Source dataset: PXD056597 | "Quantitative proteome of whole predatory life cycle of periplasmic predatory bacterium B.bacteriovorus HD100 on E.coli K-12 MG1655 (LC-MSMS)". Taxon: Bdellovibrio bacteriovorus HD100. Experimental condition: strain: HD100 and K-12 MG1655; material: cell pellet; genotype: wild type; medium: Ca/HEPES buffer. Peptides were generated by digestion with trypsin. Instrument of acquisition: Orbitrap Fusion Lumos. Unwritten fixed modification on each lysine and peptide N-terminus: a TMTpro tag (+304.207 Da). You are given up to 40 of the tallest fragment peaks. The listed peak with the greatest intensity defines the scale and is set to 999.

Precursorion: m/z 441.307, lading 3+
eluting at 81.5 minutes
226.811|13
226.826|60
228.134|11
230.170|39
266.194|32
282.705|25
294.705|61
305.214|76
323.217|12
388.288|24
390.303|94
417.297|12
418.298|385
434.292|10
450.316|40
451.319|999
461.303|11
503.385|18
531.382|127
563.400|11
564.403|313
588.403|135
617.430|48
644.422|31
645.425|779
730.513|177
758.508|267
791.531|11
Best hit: LIGGLIK [strong]; else ILGGLLK [very weak]
Mass alone cannot separate the I and L versions.
Calculated monoisotopic mass: 1320.8990 Da
Intensity explained: 91%
Bonds covered: 6 of 6
Neutral mass: 1320.899 Da
Residues the ladder does not order: none
Peak assignments (top candidate): 228.134 IGG internal | 282.705 y2^2+ | 305.214 tag ion | 390.303 a1 | 418.298 b1 | 434.292 y1-NH3 | 451.319 y1 | 503.385 a2 | 531.382 b2 | 564.403 y2 | 588.403 b3 | 617.430 a4 | 645.425 b4 | 730.513 a5 | 758.508 b5 | 791.531 y5